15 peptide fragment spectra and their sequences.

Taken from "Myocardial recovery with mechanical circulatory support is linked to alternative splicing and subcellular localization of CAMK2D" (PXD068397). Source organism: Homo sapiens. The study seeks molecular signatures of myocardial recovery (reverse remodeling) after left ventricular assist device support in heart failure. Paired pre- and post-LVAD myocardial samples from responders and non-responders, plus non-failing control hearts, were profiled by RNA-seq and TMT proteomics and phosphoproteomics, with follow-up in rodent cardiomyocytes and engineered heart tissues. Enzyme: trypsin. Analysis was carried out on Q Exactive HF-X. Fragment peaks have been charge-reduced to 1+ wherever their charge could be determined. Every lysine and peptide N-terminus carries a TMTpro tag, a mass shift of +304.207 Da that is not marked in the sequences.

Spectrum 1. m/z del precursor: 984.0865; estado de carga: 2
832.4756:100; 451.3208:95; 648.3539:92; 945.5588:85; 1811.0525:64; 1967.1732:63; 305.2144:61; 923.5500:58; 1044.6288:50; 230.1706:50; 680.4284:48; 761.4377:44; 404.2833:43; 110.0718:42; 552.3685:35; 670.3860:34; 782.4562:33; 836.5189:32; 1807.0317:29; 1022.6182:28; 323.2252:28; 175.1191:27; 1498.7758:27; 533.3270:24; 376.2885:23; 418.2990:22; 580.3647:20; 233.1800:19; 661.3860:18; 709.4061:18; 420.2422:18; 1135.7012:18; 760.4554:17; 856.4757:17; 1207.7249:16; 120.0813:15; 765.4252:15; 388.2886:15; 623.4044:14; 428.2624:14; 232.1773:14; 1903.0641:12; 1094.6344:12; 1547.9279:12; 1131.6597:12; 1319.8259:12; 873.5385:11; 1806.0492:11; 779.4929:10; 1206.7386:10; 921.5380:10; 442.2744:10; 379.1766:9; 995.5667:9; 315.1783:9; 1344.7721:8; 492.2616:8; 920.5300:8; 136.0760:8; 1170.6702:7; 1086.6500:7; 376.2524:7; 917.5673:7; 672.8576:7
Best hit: VEDLALVSGVGATK, very high
Identified fragments: 305.2144 -> whole tag, 376.2885 -> a1, 404.2833 -> b1, 451.3208 -> y1, 533.3270 -> b2, 552.3685 -> y2, 623.4044 -> y3, 648.3539 -> b3, 680.4284 -> y4, 761.4377 -> b4, 779.4929 -> y5, 782.4562 -> y13++, 832.4756 -> b5, 836.5189 -> y6, 917.5673 -> a6, 923.5500 -> y7, 945.5588 -> b6, 1022.6182 -> y8, 1044.6288 -> b7, 1131.6597 -> b8, 1135.7012 -> y9, 1170.6702 -> b9-H2O, 1206.7386 -> y10, 1319.8259 -> y11, 1344.7721 -> b11, 1967.1732 -> parent

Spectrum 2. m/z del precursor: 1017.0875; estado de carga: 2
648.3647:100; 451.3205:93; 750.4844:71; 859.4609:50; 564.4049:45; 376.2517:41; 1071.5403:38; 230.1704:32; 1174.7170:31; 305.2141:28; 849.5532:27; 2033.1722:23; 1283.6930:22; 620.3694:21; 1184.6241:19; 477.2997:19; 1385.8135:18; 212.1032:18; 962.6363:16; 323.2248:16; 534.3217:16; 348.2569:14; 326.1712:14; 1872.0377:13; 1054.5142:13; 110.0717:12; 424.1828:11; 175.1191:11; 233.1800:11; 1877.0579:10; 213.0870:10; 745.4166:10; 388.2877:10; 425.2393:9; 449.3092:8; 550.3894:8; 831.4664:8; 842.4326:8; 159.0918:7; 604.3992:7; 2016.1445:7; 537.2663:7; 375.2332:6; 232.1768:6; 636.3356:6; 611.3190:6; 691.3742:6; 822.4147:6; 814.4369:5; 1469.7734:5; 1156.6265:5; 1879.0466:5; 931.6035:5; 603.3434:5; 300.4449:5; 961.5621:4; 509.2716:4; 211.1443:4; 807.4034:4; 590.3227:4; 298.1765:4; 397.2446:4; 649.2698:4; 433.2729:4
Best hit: ATGNPNPDIVWLK, very high
Identified fragments: 159.0918 -> immonium W, 212.1032 -> int. NP, 213.0870 -> int. PD, 305.2141 -> whole tag, 326.1712 -> int. PDI, 348.2569 -> a1, 376.2517 -> b1, 424.1828 -> int. PNPD, 425.2393 -> int. PDIV, 449.3092 -> a2, 451.3205 -> y1, 477.2997 -> b2, 534.3217 -> b3, 537.2663 -> int. PNPDI, 564.4049 -> y2, 611.3190 -> int. PDIVW, 620.3694 -> a4, 636.3356 -> int. PNPDIV, 648.3647 -> b4, 745.4166 -> b5, 750.4844 -> y3, 831.4664 -> a6, 842.4326 -> b6-NH3, 849.5532 -> y4, 859.4609 -> b6, 962.6363 -> y5, 1054.5142 -> b8-NH3, 1071.5403 -> b8, 1156.6265 -> a9, 1174.7170 -> y7, 1184.6241 -> b9, 1283.6930 -> b10, 1385.8135 -> y9, 1469.7734 -> b11, 2033.1722 -> parent

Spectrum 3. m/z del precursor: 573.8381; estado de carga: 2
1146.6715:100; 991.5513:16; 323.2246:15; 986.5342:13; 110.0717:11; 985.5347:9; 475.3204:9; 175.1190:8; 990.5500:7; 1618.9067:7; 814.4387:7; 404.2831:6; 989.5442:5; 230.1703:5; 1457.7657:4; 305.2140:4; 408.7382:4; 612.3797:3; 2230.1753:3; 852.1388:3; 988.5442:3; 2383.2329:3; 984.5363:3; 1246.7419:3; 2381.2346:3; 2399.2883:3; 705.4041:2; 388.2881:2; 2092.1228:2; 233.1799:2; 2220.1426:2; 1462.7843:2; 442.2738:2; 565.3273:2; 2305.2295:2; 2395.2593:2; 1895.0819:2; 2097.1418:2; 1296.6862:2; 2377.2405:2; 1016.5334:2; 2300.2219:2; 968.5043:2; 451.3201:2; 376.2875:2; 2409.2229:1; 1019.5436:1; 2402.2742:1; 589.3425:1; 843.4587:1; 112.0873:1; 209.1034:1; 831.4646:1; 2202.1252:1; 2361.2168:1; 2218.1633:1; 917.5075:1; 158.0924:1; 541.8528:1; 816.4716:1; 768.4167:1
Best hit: HFLNVGR, high
Identified fragments: 110.0717 -> immonium H, 112.0873 -> immonium R-NH3, 158.0924 -> y1-NH3, 175.1190 -> y1, 305.2140 -> whole tag, 408.7382 -> b4++, 442.2738 -> b1, 565.3273 -> parent-NH3++, 589.3425 -> b2, 705.4041 -> y6, 816.4716 -> b4, 1146.6715 -> parent

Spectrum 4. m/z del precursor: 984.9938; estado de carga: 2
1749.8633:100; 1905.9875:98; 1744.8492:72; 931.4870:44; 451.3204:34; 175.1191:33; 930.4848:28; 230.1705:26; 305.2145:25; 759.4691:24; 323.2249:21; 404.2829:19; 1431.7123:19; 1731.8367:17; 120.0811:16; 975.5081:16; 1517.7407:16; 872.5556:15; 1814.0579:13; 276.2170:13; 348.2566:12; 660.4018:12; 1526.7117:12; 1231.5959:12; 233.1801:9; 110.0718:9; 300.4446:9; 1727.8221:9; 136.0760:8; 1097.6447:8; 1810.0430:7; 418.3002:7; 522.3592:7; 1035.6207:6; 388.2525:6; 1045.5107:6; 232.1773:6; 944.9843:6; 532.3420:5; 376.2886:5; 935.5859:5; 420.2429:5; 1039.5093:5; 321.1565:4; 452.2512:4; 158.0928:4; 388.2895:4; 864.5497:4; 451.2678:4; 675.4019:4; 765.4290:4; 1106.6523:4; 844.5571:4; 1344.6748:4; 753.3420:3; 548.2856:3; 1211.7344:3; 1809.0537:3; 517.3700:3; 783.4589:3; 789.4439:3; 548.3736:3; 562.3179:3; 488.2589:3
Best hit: M[Oxidation]SSINADFAFNLYR, high
Identified fragments: 120.0811 -> immonium F, 136.0760 -> immonium Y, 158.0928 -> y1-NH3, 175.1191 -> y1, 305.2145 -> whole tag, 321.1565 -> y2-NH3, 451.2678 -> y3, 452.2512 -> b1, 548.2856 -> y4-NH3, 562.3179 -> b3-CH4SO, 675.4019 -> b4-CH4SO, 789.4439 -> b5-CH4SO, 930.4848 -> y7, 975.5081 -> b7-CH4SO, 1039.5093 -> b7, 1045.5107 -> y8, 1517.7407 -> y13

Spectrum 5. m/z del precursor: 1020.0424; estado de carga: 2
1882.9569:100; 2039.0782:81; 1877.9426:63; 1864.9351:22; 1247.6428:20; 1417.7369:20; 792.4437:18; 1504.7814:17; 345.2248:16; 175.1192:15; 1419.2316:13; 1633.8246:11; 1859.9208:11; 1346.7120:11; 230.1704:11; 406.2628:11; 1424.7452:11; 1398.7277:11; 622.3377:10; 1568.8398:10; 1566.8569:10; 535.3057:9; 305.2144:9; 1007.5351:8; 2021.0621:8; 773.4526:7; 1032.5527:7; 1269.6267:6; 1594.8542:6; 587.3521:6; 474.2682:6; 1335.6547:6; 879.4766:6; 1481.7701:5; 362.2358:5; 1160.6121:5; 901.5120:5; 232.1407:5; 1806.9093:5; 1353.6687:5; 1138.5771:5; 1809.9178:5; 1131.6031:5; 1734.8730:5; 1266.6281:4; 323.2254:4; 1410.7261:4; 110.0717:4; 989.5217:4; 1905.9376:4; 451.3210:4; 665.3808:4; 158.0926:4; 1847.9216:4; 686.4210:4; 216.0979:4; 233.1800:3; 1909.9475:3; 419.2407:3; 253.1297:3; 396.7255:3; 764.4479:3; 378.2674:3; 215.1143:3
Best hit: TESAVSQMQSVIELGR, very high
Identified fragments: 158.0926 -> y1-NH3, 175.1192 -> y1, 215.1143 -> y2-NH3, 232.1407 -> y2, 305.2144 -> whole tag, 345.2248 -> y3, 378.2674 -> a1, 406.2628 -> b1, 474.2682 -> y4, 535.3057 -> b2, 587.3521 -> y5, 622.3377 -> b3, 686.4210 -> y6, 764.4479 -> a5, 773.4526 -> y7, 792.4437 -> b5, 879.4766 -> b6, 901.5120 -> y8, 989.5217 -> b7-H2O, 1007.5351 -> b7, 1032.5527 -> y9, 1138.5771 -> b8, 1160.6121 -> y10, 1247.6428 -> y11, 1266.6281 -> b9, 1335.6547 -> b10-H2O, 1346.7120 -> y12, 1353.6687 -> b10, 1417.7369 -> y13, 1504.7814 -> y14, 1633.8246 -> y15, 2039.0782 -> parent

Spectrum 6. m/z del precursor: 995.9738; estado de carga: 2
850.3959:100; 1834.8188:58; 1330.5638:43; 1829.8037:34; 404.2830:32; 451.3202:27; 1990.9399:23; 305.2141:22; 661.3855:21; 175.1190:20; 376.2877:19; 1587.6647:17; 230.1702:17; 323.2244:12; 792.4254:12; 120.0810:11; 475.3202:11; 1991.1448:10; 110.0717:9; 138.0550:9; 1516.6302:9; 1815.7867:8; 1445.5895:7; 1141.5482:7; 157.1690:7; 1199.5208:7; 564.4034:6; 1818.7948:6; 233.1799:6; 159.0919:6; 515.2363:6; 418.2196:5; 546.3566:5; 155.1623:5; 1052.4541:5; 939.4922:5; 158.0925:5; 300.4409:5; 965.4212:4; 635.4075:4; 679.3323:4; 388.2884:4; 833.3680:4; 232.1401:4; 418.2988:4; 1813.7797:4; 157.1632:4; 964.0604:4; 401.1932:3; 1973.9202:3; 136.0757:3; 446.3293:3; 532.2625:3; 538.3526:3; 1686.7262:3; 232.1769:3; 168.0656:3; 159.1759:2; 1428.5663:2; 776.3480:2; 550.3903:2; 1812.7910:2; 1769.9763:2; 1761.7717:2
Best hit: VAADMFSDGNFNWGR, very high
Identified fragments: 120.0810 -> immonium F, 158.0925 -> y1-NH3, 159.0919 -> immonium W, 175.1190 -> y1, 232.1401 -> y2, 305.2141 -> whole tag, 376.2877 -> a1, 401.1932 -> y3-NH3, 404.2830 -> b1, 418.2196 -> y3, 475.3202 -> b2, 515.2363 -> y4-NH3, 532.2625 -> y4, 546.3566 -> b3, 661.3855 -> b4, 679.3323 -> y5, 776.3480 -> y6-NH3, 792.4254 -> b5, 833.3680 -> y7-NH3, 850.3959 -> y7, 939.4922 -> b6, 965.4212 -> y8, 1052.4541 -> y9, 1141.5482 -> b8, 1199.5208 -> y10, 1330.5638 -> y11, 1428.5663 -> y12-NH3, 1445.5895 -> y12, 1516.6302 -> y13, 1587.6647 -> y14, 1990.9399 -> parent

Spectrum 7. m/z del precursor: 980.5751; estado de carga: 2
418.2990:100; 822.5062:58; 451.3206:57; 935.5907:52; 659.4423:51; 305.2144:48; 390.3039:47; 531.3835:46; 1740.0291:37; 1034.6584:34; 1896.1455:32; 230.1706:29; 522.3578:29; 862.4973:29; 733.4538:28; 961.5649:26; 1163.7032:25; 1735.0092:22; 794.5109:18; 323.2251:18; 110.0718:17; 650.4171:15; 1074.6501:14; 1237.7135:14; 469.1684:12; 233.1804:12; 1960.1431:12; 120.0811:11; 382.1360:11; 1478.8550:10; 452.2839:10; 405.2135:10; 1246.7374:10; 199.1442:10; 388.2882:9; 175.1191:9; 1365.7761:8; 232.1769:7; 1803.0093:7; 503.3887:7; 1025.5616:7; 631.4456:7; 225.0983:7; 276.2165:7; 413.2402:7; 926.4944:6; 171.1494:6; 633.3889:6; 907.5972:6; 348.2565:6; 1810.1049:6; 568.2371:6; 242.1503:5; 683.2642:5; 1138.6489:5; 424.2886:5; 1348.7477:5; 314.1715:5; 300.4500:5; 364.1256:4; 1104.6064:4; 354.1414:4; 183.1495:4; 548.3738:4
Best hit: IIQYIVEM[Oxidation]QAK, very high
Identified fragments: 242.1503 -> int. IQ, 305.2144 -> whole tag, 390.3039 -> a1, 405.2135 -> int. IQY, 418.2990 -> b1, 451.3206 -> y1, 503.3887 -> a2, 522.3578 -> y2, 531.3835 -> b2, 631.4456 -> a3, 633.3889 -> y3-NH3, 650.4171 -> y3, 659.4423 -> b3, 733.4538 -> y4-CH4SO, 794.5109 -> a4, 822.5062 -> b4, 862.4973 -> y5-CH4SO, 907.5972 -> a5, 926.4944 -> y5, 935.5907 -> b5, 961.5649 -> y6-CH4SO, 1025.5616 -> y6, 1034.6584 -> b6, 1074.6501 -> y7-CH4SO, 1138.6489 -> y7, 1163.7032 -> b7, 1237.7135 -> y8-CH4SO, 1246.7374 -> b8-CH4SO, 1365.7761 -> y9-CH4SO, 1478.8550 -> y10-CH4SO, 1960.1431 -> parent

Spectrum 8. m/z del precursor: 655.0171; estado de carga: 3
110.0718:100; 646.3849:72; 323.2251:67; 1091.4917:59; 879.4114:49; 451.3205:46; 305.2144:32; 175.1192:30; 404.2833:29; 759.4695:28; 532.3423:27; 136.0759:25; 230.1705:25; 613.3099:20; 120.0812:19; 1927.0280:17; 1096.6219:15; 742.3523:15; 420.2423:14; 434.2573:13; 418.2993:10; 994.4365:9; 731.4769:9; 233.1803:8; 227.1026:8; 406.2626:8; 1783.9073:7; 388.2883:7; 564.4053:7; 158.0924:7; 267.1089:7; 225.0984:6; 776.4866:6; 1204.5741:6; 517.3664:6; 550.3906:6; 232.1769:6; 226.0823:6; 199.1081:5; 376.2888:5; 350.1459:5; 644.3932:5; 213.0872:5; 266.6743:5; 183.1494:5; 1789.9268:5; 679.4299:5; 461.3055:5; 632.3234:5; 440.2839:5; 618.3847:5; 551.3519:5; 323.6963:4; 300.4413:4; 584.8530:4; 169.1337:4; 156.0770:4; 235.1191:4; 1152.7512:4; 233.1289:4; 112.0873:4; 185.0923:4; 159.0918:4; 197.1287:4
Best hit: VQNLLPDHEYQFR, very high
Identified fragments: 110.0718 -> immonium H, 112.0873 -> immonium R-NH3, 120.0812 -> immonium F, 136.0759 -> immonium Y, 158.0924 -> y1-NH3, 175.1192 -> y1, 185.0923 -> int. PD-CO, 213.0872 -> int. PD, 267.1089 -> int. HE, 305.2144 -> whole tag, 350.1459 -> int. PDH, 376.2888 -> a1, 404.2833 -> b1, 532.3423 -> b2, 613.3099 -> y4, 618.3847 -> a3, 646.3849 -> b3, 731.4769 -> a4, 742.3523 -> y5, 759.4695 -> b4, 879.4114 -> y6, 994.4365 -> y7, 1091.4917 -> y8, 1204.5741 -> y9

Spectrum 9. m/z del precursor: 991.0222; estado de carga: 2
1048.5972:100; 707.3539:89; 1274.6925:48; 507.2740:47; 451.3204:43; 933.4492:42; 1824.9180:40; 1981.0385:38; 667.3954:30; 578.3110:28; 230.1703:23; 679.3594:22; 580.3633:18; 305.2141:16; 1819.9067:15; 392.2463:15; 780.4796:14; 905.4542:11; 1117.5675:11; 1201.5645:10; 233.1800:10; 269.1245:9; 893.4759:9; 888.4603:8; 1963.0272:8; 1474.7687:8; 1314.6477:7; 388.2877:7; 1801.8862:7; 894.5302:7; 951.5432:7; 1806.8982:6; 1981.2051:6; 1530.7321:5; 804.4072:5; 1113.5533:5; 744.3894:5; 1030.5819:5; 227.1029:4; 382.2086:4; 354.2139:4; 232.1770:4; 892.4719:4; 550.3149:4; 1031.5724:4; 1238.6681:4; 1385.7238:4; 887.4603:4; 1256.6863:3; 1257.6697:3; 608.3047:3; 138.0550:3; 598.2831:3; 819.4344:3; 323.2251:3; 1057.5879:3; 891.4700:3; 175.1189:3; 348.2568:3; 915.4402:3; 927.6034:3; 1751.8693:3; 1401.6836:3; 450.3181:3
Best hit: SDAEPEPGNLSEK, very high
Identified fragments: 227.1029 -> int. EP, 269.1245 -> int. PGN, 305.2141 -> whole tag, 382.2086 -> int. PGNL, 392.2463 -> b1, 451.3204 -> y1, 507.2740 -> b2, 550.3149 -> a3, 578.3110 -> b3, 580.3633 -> y2, 598.2831 -> int. PGNLSE, 608.3047 -> int. PEPGNL, 667.3954 -> y3, 679.3594 -> a4, 707.3539 -> b4, 780.4796 -> y4, 804.4072 -> b5, 894.5302 -> y5, 905.4542 -> a6, 915.4402 -> b6-H2O, 933.4492 -> b6, 951.5432 -> y6, 1030.5819 -> y7-H2O, 1031.5724 -> y7-NH3, 1048.5972 -> y7, 1201.5645 -> b9, 1256.6863 -> y9-H2O, 1257.6697 -> y9-NH3, 1274.6925 -> y9, 1314.6477 -> b10, 1385.7238 -> y10-H2O, 1401.6836 -> b11, 1474.7687 -> y11, 1530.7321 -> b12, 1981.0385 -> parent

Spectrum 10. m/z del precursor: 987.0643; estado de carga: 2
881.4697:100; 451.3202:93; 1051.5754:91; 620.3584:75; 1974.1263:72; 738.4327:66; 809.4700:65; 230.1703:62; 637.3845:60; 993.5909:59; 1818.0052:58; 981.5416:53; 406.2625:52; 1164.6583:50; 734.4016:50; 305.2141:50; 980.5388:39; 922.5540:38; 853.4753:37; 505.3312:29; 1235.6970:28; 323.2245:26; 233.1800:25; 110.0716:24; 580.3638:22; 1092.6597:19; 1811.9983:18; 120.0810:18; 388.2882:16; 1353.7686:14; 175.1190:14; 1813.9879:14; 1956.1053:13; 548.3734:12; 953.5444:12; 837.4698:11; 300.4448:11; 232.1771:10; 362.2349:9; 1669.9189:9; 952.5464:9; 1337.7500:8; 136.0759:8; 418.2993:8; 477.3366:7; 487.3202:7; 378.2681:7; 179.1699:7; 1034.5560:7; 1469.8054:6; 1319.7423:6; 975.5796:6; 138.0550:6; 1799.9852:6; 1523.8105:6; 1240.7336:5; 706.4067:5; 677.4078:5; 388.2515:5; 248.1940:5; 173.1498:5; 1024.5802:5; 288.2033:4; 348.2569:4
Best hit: TVDNFVALATGEK, very high
Identified fragments: 120.0810 -> immonium F, 305.2141 -> whole tag, 378.2681 -> a1, 406.2625 -> b1, 451.3202 -> y1, 477.3366 -> a2, 487.3202 -> b2-H2O, 505.3312 -> b2, 580.3638 -> y2, 620.3584 -> b3, 637.3845 -> y3, 706.4067 -> a4, 734.4016 -> b4, 738.4327 -> y4, 809.4700 -> y5, 853.4753 -> a5, 881.4697 -> b5, 922.5540 -> y6, 952.5464 -> a6, 975.5796 -> y7-H2O, 980.5388 -> b6, 993.5909 -> y7, 1034.5560 -> b7-NH3, 1051.5754 -> b7, 1092.6597 -> y8, 1164.6583 -> b8, 1235.6970 -> b9, 1353.7686 -> y10

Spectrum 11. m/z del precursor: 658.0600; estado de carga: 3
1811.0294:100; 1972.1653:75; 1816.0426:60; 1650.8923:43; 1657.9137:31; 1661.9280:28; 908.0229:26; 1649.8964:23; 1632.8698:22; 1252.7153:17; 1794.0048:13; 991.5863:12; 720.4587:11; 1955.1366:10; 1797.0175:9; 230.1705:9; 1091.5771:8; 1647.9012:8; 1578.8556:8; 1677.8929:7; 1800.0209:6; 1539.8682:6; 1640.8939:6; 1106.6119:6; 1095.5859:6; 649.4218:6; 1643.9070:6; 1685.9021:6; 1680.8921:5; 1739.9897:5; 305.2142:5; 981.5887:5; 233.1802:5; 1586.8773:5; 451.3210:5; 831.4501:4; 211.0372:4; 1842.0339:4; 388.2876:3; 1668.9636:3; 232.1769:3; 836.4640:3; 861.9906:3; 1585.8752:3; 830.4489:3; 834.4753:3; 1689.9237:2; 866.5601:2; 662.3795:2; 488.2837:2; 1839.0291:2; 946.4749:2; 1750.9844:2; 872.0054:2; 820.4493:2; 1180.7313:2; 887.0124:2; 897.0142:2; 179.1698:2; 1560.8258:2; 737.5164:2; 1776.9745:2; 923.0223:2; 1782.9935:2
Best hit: KEDRDAPTK, high
Identified fragments: 305.2142 -> whole tag, 451.3210 -> y1, 649.4218 -> y3, 662.3795 -> b6++, 720.4587 -> y4, 737.5164 -> b1, 866.5601 -> b2, 981.5887 -> b3, 991.5863 -> y6, 1106.6119 -> y7, 1252.7153 -> b5, 1972.1653 -> parent

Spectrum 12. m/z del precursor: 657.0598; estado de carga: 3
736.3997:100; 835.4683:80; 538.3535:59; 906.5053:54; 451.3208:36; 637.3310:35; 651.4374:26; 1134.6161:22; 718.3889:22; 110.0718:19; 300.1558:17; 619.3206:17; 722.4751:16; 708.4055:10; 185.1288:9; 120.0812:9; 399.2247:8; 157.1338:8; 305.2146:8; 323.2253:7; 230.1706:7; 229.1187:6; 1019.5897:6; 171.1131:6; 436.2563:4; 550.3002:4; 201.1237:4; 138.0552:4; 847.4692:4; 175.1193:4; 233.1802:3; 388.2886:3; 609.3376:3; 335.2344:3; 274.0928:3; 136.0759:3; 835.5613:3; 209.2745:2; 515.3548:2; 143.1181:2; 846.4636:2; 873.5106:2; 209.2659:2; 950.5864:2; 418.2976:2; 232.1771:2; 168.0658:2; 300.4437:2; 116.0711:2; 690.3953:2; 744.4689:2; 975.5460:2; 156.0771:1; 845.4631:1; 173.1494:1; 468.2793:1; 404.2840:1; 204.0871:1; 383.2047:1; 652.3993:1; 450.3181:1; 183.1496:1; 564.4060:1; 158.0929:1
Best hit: MNSVVALDLAISK, very high
Identified fragments: 143.1181 -> int. VA-CO, 157.1338 -> int. AL-CO, 171.1131 -> int. VA, 185.1288 -> int. AL, 201.1237 -> int. IS, 229.1187 -> int. LD, 300.1558 -> int. ALD, 305.2146 -> whole tag, 399.2247 -> int. VALD, 436.2563 -> b1, 451.3208 -> y1, 538.3535 -> y2, 550.3002 -> b2, 609.3376 -> a3, 619.3206 -> b3-H2O, 637.3310 -> b3, 651.4374 -> y3, 708.4055 -> a4, 718.3889 -> b4-H2O, 722.4751 -> y4, 736.3997 -> b4, 835.4683 -> b5, 835.5613 -> y5, 906.5053 -> b6, 950.5864 -> y6, 1019.5897 -> b7, 1134.6161 -> b8

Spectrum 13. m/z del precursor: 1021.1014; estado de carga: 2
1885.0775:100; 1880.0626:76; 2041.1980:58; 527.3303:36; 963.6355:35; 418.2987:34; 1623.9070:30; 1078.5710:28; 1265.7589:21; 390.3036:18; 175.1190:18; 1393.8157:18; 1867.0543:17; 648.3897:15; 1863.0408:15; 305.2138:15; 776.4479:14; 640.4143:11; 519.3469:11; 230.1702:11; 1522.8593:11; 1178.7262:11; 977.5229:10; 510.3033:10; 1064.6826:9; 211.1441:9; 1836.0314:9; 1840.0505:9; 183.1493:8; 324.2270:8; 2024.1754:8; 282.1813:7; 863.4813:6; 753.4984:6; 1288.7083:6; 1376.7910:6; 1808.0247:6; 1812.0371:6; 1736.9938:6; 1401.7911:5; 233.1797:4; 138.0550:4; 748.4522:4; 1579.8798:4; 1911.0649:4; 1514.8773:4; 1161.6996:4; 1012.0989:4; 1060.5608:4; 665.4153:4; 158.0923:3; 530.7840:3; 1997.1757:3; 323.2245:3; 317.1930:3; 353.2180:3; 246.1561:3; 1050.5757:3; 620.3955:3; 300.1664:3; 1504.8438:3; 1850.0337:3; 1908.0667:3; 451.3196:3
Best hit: LTEQSNTPLLLPLAAR, very high
Identified fragments: 158.0923 -> y1-NH3, 175.1190 -> y1, 183.1493 -> int. PL-CO, 211.1441 -> int. PL, 246.1561 -> y2, 282.1813 -> int. PLA, 300.1664 -> y3-NH3, 305.2138 -> whole tag, 317.1930 -> y3, 324.2270 -> int. PLL, 353.2180 -> int. PLAA, 390.3036 -> a1, 418.2987 -> b1, 510.3033 -> y5-NH3, 519.3469 -> b2, 527.3303 -> y5, 620.3955 -> a3, 640.4143 -> y6, 648.3897 -> b3, 748.4522 -> a4, 753.4984 -> y7, 776.4479 -> b4, 863.4813 -> b5, 963.6355 -> y9, 977.5229 -> b6, 1012.0989 -> parent-H2O++, 1050.5757 -> a7, 1060.5608 -> b7-H2O, 1064.6826 -> y10, 1078.5710 -> b7, 1161.6996 -> y11-NH3, 1178.7262 -> y11, 1265.7589 -> y12, 1288.7083 -> b9, 1376.7910 -> y13-NH3, 1393.8157 -> y13, 1401.7911 -> b10, 1504.8438 -> y14-H2O, 1514.8773 -> b11, 1522.8593 -> y14, 1623.9070 -> y15, 2041.1980 -> parent

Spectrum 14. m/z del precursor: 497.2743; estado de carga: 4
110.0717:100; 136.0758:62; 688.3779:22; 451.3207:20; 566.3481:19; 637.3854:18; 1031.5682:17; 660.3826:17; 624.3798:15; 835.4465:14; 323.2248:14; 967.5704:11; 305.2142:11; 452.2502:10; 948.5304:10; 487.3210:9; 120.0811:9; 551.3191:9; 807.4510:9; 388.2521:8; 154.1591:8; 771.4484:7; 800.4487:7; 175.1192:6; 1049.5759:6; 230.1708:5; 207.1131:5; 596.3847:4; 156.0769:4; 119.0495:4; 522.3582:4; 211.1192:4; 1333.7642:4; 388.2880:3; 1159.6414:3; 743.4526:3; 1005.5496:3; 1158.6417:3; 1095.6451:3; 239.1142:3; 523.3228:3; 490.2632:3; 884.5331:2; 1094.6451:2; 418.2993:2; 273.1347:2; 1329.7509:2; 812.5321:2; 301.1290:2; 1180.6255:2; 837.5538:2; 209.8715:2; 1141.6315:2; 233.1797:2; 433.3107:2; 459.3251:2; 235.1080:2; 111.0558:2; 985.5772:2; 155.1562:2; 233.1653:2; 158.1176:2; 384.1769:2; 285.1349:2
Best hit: M[Oxidation]VHFLTHYADK, very high
Identified fragments: 110.0717 -> immonium H, 120.0811 -> immonium F, 136.0758 -> immonium Y, 207.1131 -> int. YA-CO, 211.1192 -> int. TH-CO, 235.1080 -> int. YA, 239.1142 -> int. TH, 273.1347 -> int. HY-CO, 285.1349 -> int. HF, 301.1290 -> int. HY, 305.2142 -> whole tag, 433.3107 -> y1-H2O, 451.3207 -> y1, 452.2502 -> b1, 487.3210 -> b2-CH4SO, 523.3228 -> a2, 551.3191 -> b2, 566.3481 -> y2, 624.3798 -> b3-CH4SO, 637.3854 -> y3, 660.3826 -> a3, 688.3779 -> b3, 771.4484 -> b4-CH4SO, 800.4487 -> y4, 807.4510 -> a4, 835.4465 -> b4, 884.5331 -> b5-CH4SO, 948.5304 -> b5, 985.5772 -> b6-CH4SO, 1031.5682 -> b6-H2O, 1049.5759 -> b6

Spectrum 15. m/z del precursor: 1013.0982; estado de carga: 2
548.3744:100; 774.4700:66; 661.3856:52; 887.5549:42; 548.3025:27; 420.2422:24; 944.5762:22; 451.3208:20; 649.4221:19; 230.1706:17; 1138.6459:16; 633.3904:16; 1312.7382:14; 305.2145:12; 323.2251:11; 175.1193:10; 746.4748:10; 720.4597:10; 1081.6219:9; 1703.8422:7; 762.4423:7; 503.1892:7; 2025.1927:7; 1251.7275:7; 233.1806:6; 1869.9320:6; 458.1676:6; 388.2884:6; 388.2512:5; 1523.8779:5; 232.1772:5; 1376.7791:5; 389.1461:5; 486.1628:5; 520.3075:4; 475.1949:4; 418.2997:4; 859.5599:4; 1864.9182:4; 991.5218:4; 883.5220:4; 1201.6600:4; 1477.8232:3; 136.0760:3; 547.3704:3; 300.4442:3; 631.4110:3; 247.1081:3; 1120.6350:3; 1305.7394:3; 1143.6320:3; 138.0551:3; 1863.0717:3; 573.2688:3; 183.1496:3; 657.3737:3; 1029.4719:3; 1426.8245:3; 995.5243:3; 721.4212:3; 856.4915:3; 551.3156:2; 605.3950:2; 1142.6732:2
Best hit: DQLLLGPTYATPK, very high
Identified fragments: 136.0760 -> immonium Y, 305.2145 -> whole tag, 420.2422 -> b1, 451.3208 -> y1, 520.3075 -> a2, 548.3025 -> b2, 548.3744 -> y2, 631.4110 -> y3-H2O, 633.3904 -> a3, 649.4221 -> y3, 661.3856 -> b3, 720.4597 -> y4, 746.4748 -> a4, 774.4700 -> b4, 859.5599 -> a5, 883.5220 -> y5, 887.5549 -> b5, 944.5762 -> b6, 1081.6219 -> y7, 1120.6350 -> y8-H2O, 1138.6459 -> y8, 1142.6732 -> b8, 1251.7275 -> y9, 1305.7394 -> b9, 1376.7791 -> b10, 1477.8232 -> b11, 2025.1927 -> parent